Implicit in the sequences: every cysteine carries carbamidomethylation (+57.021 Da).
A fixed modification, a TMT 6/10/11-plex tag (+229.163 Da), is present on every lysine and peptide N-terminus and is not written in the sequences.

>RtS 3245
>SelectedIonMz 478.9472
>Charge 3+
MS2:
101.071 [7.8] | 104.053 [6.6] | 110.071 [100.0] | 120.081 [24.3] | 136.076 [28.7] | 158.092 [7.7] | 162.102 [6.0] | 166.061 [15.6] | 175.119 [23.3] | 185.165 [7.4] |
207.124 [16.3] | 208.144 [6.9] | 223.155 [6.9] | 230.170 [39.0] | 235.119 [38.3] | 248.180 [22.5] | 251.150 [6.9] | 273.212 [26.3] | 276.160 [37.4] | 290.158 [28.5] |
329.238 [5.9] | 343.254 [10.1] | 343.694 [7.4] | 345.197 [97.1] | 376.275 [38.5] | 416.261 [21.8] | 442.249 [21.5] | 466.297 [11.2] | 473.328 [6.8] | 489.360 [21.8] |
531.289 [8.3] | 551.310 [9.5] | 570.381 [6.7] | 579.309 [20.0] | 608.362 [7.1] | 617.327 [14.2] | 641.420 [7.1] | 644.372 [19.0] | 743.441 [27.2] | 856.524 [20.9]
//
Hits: {"DPHLVLDQLR": "99%"}
Elemental formula: C61[13C]4H108N17[15N]O18 | Monoisotopic mass: 1433.8194 Da | Precursor error: +0.3 ppm | Share of listed intensity explained: 62% | Cleavages seen: 8 of 9 | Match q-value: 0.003 | Cleavage: one end was not made by the enzyme | Residues the ladder does not order: Q8-L9
Peak assignments:
101.071	immonium Q
110.071	immonium H
158.092	y1-NH3
175.119	y1
207.124	int. PH-CO
223.155	int. HL-CO
230.170	cleaved tag
235.119	int. PH
251.150	int. HL
290.158	b3++
345.197	b1
416.261	y3
442.249	b2
531.289	y4
551.310	a3
579.309	b3
644.372	y5
743.441	y6
856.524	y7

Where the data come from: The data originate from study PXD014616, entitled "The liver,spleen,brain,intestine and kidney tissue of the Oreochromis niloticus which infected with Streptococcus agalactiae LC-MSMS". The analysed material came from Oreochromis niloticus niloticus. The sample: fraction: 10. For digestion, trypsin was used. The instrument in this experiment was Q Exactive; ions were fragmented by HCD.